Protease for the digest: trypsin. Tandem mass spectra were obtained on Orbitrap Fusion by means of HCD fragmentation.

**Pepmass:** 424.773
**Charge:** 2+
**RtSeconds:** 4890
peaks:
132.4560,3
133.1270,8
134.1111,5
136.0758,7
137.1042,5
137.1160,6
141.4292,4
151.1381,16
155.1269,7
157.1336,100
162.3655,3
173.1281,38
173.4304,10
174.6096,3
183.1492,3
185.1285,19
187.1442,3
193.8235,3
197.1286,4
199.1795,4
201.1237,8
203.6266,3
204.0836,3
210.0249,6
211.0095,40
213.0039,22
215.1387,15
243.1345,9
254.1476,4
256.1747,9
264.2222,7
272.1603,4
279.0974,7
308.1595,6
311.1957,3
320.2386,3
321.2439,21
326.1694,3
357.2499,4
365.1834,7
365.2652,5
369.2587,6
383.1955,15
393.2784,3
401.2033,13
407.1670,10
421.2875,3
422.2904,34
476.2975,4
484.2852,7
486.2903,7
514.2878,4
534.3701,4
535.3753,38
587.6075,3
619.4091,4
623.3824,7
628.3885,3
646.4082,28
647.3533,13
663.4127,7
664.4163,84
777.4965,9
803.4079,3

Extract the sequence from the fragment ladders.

The precursor's neutral mass is 847.531 Da, given m/z 424.773 and charge 2+.

Starting from water plus a proton (19.018), the y series reads from the C-terminus:
y1 151.1381: +132.1203 = K(+4.03)
y2 264.2222: +113.0841 = L/I
y3 321.2439: +57.0217 = G
y4 422.2904: +101.0465 = T
y5 535.3753: +113.0849 = L/I
y6 664.4163: +129.0410 = E
y7 777.4965: +113.0802 = L/I
MH+ - last y ion: 71.04 = A

The spectrum is assigned to ALELTGLK[Label:2H(4)], calculated mass 847.532 Da. The steps do not tell L from I, so the letters chosen there are not shown by the ladders.

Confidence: 0.99
Matched peaks: 133.1270 (y1-H2O) | 134.1111 (y1-NH3) | 151.1381 (y1) | 157.1336 (a2) | 185.1285 (b2) | 187.1442 (int(LT-CO)) | 197.1286 (int(LT-H2O)) | 215.1387 (int(LT)) | 243.1345 (int(LE)) | 254.1476 (int(LTG-H2O)) | 264.2222 (y2) | 272.1603 (int(LTG)) | 321.2439 (y3) | 401.2033 (int(ELTG)) | 422.2904 (y4) | 535.3753 (y5) | 646.4082 (y6-H2O) | 664.4163 (y6) | 777.4965 (y7)